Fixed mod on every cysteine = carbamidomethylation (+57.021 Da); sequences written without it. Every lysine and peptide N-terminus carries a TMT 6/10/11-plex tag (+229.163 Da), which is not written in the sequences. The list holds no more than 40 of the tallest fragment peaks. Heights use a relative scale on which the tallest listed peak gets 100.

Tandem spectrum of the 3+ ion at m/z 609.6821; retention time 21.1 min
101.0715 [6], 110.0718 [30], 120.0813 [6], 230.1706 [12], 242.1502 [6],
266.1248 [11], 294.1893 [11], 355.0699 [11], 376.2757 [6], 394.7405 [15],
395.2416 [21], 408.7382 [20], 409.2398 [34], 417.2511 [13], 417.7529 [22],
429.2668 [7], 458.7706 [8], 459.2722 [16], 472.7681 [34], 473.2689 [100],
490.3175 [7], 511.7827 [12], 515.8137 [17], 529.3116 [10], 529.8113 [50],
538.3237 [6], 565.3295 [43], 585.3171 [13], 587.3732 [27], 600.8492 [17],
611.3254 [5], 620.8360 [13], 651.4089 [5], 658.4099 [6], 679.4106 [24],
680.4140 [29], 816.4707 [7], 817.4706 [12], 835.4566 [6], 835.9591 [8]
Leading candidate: NRPAPGAEFAPNK (75%)
Precursor neutral mass: 1826.024 Da
Fragment ions: 120.0813 immonium F, 230.1706 tag ion, 242.1502 b2-NH3++, 294.1893 y3++, 376.2757 y1+, 490.3175 y2+, 511.7827 b8++, 585.3171 b9++, 587.3732 y3+, 620.8360 b10++, 658.4099 y4+

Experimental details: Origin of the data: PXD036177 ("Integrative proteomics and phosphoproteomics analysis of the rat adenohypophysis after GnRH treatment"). Sample from Rattus norvegicus. Sample conditions: material: adenohypophysis; multiplexed conditions: negative control and GnRH (gonadorelin) treated. Digestion: trypsin. The fragmentation method was HCD, and the measurements were made on Q Exactive HF.